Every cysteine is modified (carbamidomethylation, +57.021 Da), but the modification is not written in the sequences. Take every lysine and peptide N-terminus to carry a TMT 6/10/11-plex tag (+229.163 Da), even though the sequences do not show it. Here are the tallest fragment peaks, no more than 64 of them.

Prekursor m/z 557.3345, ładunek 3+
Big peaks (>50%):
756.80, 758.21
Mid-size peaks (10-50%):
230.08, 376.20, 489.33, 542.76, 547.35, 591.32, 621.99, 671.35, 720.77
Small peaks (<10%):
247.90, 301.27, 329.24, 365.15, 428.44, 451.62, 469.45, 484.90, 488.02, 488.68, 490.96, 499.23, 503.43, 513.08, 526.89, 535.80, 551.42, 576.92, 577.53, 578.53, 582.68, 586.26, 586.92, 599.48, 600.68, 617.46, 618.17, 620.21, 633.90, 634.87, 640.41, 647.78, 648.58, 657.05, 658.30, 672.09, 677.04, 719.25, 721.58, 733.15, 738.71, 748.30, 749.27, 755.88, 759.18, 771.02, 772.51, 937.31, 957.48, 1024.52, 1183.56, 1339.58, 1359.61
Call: VVAFSPVTELK + a sodium ion in place of a proton (+21.982 Da) (site open) [0.90]
Source protein: ATP-dependent 6-phosphofructokinase, liver type (Pfkl, P12382)
Protein positions: 716-726
Assignments: 301.27 = a1, 329.24 = b1, 376.20 = y1, 428.44 = b2, 469.45 = y6++, 489.33 = y2, 499.23 = b3, 513.08 = y7++, 551.42 = prec-H2O+++, 586.26 = y8++, 591.32 = b9++, 621.99 = y9++, 647.78 = b10++, 671.35 = y10++, 1024.52 = y7

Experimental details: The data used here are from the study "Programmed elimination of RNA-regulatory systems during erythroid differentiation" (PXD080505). The study's record names Homo sapiens and Mus musculus. Sorted reticulocytes lysed in urea, reduced/alkylated, chloroform-methanol precipitated, Trypsin/LysC digested, TMT labeled, pooled, basic pH reversed-phase fractionated (12 fractions), nanoLC on Accucore C18, Orbitrap Lumos/Ascend with FAIMS in SPS-MS3 mode. Recorded for this sample: material: sorted blood reticulocytes; method: TMT multiplexed, SPS-MS3 with FAIMS; fraction: BPRP fraction 04. Proteins were cut into peptides with trypsin. The data were collected using CID fragmentation. Fragment masses are of low resolution, good to about 0.5 m/z.